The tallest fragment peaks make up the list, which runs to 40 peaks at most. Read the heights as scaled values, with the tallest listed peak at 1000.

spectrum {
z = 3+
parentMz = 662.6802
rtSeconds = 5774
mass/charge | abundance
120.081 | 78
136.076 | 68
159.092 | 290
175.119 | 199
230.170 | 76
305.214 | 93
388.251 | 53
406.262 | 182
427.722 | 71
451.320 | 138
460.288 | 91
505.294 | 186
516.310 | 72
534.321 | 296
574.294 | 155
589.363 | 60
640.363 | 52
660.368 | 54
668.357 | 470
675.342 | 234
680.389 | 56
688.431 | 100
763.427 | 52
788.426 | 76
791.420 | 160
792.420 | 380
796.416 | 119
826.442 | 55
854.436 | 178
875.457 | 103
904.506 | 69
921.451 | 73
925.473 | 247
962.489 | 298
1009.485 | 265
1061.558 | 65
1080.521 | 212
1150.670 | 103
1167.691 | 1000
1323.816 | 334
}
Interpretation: [+304.2071]-AEYWAVSSLTGENVR, probability 99%
Mods: a TMTpro tag on the N-terminus
Explained intensity: 40%
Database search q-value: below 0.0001
Annotated peaks: {"136.076": "immonium Y", "159.092": "immonium W", "175.119": "y1", "305.214": "whole tag", "505.294": "b2", "574.294": "y5", "640.363": "a3", "668.357": "b3", "675.342": "y6", "788.426": "y7", "826.442": "a4", "854.436": "b4", "875.457": "y8", "925.473": "b5", "962.489": "y9", "1061.558": "y10"}

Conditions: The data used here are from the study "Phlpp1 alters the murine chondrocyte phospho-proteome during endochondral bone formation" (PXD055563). Sample: Mus musculus. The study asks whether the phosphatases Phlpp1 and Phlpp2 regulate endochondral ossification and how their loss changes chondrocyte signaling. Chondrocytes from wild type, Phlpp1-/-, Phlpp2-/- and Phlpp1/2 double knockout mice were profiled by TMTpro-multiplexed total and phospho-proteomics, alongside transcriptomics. Sample conditions: material: chondrocytes; extract: total protein (unenriched); fraction: 05. Protease used: trypsin. MS used: Orbitrap Fusion Lumos.